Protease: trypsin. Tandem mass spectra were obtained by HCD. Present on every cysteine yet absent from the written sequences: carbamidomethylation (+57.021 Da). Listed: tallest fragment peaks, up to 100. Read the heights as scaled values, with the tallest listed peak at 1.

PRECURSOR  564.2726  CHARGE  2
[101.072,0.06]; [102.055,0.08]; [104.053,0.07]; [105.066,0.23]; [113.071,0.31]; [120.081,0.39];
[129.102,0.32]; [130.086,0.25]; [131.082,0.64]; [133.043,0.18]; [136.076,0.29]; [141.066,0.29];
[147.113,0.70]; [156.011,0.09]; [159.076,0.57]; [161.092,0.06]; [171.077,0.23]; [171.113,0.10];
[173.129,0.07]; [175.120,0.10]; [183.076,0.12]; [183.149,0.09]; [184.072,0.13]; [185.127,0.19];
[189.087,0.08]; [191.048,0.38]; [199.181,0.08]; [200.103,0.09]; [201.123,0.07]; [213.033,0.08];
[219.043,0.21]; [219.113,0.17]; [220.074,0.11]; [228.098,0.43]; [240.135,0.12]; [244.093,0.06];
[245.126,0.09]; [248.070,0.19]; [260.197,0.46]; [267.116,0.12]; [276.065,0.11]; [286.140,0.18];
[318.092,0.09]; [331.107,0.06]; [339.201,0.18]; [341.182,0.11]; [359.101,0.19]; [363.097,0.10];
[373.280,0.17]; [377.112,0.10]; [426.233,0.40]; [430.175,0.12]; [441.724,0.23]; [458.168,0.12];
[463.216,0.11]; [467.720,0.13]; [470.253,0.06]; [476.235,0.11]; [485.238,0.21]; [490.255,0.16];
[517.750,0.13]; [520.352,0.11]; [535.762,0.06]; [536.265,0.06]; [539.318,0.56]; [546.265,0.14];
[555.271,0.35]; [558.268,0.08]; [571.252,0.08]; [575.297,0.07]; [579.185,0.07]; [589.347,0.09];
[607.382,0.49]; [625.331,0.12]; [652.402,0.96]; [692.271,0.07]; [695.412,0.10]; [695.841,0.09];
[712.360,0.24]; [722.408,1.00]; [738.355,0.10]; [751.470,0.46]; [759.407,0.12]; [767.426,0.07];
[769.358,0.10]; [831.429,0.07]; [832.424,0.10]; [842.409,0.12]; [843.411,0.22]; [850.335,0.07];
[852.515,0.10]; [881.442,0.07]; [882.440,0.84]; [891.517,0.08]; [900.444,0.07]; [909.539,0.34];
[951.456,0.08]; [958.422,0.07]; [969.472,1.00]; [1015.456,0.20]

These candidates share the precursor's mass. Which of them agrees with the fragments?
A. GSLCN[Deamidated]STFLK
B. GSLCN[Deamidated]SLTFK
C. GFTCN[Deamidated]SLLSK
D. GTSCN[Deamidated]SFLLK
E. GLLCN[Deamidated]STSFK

The answer is D.

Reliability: almost certain, 99%
Fragment matches: y1 147.113 | y2 260.197 | y3 373.280 | y4 520.352 | y5 607.382 | y6 722.408 | y7 882.440 | y7 2+ 441.724 | y8 969.472 | y8 2+ 485.238 | y9 2+ 535.762 | b2 159.076 | y1-H2O 129.102 | y1-NH3 130.086 | y8-H2O 951.456 | y8-H2O 2+ 476.235 | b2-H2O 141.066 | b3-H2O 228.098 | b8-H2O 850.335 | a2 131.082 | precursor-H2O 2+ 555.271 | internal TS-CO 161.092 | internal TS-H2O 171.077 | internal TS 189.087 | internal SC-CO 220.074 | internal SC 248.070 | internal CN[Deamidated] 276.065 | internal SCN[Deamidated] 363.097 | internal N[Deamidated]SFL 463.216 | immonium F 120.081 | immonium C(cam) 133.043 | y9 2+ iso1 536.265